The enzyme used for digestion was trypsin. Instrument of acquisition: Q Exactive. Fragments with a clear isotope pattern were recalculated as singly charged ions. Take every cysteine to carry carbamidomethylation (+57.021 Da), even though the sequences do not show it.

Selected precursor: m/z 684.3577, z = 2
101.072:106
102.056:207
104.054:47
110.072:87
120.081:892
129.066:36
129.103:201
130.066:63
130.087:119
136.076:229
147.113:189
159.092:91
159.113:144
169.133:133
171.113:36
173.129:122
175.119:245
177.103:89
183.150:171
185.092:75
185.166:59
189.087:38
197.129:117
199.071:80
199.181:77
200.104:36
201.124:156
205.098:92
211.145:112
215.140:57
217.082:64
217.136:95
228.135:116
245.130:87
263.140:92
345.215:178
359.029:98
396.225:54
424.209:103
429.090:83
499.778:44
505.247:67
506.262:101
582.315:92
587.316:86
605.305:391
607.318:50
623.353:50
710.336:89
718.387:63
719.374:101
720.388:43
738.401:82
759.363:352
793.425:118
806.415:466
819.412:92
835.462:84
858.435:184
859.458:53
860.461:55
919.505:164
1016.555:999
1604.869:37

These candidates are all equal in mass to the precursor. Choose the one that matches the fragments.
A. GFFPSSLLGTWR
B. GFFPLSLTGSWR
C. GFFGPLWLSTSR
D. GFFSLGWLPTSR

B = GFFPLSLTGSWR. Matched b and y fragment ions: 5 for A, 7 for B, 4 for C and 4 for D.

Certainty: 99%
Labelled peaks: immonium F = 120.081; immonium W = 159.092; y1 = 175.119; a2 = 177.103; b2 = 205.098; y9-18^2 = 499.778; y4 = 505.247; y10^2 = 582.315; y7 = 806.415; y8 = 919.505; y9 = 1016.555